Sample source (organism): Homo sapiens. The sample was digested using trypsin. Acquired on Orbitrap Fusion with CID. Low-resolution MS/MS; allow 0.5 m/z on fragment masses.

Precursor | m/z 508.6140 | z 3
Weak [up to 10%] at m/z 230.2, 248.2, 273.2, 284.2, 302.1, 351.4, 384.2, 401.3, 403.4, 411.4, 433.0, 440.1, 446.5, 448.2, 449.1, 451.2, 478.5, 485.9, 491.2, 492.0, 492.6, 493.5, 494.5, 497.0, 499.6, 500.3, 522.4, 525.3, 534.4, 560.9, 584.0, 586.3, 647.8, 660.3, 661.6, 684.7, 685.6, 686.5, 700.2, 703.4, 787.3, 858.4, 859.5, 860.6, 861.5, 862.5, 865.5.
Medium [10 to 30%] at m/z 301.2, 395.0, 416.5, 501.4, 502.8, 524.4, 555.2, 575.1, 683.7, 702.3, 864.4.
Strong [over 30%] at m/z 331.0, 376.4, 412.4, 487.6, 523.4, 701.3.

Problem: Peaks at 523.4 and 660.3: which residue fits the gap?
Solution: The gap comes to 136.9. The residue that fits is histidine (H), residue mass 137.1.

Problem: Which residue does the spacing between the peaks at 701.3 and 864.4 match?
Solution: Gap of 163.1 observed, consistent with residue mass 163.1 for tyrosine (Y).

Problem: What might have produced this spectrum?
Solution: [TMT6plex]-ADK[Acetyl]DYHFK[TMT6plex]
Confidence: confident, 99%

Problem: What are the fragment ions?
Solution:
273.2	a1
301.2	b1
331.0	y3++
376.4	y1
412.4	y4++
501.4	b6++
502.8	p-H2O+++
523.4	y2
524.4	y2 isotope
555.2	y6++
575.1	b7++
586.3	b3
660.3	y3
701.3	b4
702.3	b4 isotope
864.4	b5
865.5	b5 isotope